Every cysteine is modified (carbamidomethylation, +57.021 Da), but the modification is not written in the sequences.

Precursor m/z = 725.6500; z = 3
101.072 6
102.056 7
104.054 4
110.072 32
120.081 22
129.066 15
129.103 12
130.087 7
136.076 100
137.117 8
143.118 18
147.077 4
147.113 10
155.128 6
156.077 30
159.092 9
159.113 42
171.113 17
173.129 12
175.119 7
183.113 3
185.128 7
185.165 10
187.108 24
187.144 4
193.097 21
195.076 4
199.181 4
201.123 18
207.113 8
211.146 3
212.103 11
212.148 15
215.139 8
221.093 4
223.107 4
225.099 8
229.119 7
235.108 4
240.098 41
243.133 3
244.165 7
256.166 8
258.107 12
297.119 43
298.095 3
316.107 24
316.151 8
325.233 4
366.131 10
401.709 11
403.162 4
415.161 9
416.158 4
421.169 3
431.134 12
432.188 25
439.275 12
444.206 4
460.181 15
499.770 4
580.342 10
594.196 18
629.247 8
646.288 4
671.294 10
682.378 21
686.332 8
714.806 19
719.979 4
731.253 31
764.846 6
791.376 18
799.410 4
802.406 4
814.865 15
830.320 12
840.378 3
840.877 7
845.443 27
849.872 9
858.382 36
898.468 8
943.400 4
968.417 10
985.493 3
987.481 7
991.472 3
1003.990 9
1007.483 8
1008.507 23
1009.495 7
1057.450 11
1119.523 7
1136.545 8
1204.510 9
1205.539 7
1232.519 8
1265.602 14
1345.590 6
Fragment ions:
* 101.072 = immonium Q
* 110.072 = immonium H
* 120.081 = immonium F
* 136.076 = immonium Y
* 156.077 = y1
* 159.113 = int(VS-CO)
* 173.129 = int(TV-CO)
* 183.113 = int(TV-H2O)
* 187.108 = int(VS)
* 193.097 = int(GY-CO)
* 201.123 = int(TV)
* 212.103 = a2
* 221.093 = int(GY)
* 225.099 = int(SH)
* 240.098 = b2
* 297.119 = b3
* 298.095 = y2-H2O
* 316.107 = y2
* 366.131 = y5++
* 416.158 = int(HYD)
* 431.134 = y3
* 432.188 = a4
* 460.181 = b4
* 594.196 = y4
* 671.294 = y10++
* 714.806 = y11++
* 719.979 = parent-NH3+++
* 731.253 = y5
* 791.376 = b14++
* 814.865 = y13++
* 830.320 = y6
* 849.872 = y14-NH3++
* 858.382 = y14++
* 943.400 = y7
* 968.417 = y16++
* 1057.450 = y8
* 1204.510 = y9
* 1232.519 = b11
Shortlist: {"[Gln->pyro-Glu]-QQGYSTVSHFNIVHYDCH": 0.99}
Modifications: cyclisation to pyroglutamate on the N-terminus | Formula: C96H131N27O30S | Mass error: +0.3 ppm | Explained intensity: 59% | Cleavages seen: 15 of 17 | Neutral mass: 2173.928 Da | Order taken from the database: Q1-Q2, T6-V7

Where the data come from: The sample under study is from Homo sapiens. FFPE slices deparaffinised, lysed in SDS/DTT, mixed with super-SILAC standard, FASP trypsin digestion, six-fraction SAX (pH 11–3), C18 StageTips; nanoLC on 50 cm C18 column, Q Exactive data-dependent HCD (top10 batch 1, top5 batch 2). The sample: material: formalin-fixed paraffin-embedded tumor tissue; clinical group: diffuse large B-cell lymphoma; mixed: patient tumor and super-SILAC cell line standard; extract: tryptic peptides, strong anion exchange fractionation. Note that fragmentation was by HCD.